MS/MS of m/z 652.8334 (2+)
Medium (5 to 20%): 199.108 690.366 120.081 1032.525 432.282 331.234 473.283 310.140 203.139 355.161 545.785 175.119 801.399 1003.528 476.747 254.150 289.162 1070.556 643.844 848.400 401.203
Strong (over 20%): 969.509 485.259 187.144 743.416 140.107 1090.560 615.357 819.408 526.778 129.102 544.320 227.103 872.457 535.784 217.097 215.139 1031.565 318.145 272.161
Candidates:
1. FSTPEQAAK(prop)NR [90%]
Elemental formula: C56H89N17O19
Bond coverage: 9 of 10
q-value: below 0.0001
Protein match: Heterogeneous nuclear ribonucleoprotein L (HNRNPL, P14866)
Observed mass: 1303.652 Da
Marked peaks: y1 +R (175.12); y2 +N (289.16); y3 +K(prop) (473.28); y4 +A (544.32); y5 +A (615.36); y6 +Q (743.42); y7 +E (872.46); y8 +P (969.51); y8^2+ (485.26); y9 +T (1070.56); y9^2+ (535.78); y8-NH3^2+ (476.75); y9-H2O^2+ (526.78); b2-H2O (217.10); b3-H2O (318.15); int(TP) (199.11); int(PE) (227.10); int(PEQ) (355.16); imm(F) (120.08)

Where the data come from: Species listed for the study: Escherichia coli and Homo sapiens. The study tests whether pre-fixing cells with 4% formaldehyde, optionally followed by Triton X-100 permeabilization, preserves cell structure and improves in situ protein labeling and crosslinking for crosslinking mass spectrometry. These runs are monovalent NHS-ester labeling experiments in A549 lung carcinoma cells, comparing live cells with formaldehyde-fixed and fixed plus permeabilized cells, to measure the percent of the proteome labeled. The sample: strain: A549; material: cells; treatment: 4% formaldehyde fixation; dose: 1 mM labeling reagent; time: 30 min labeling; medium: Ham's F-12K with 10% FBS. The proteins were cleaved with trypsin. Instrument: Orbitrap Eclipse (fragmentation by HCD).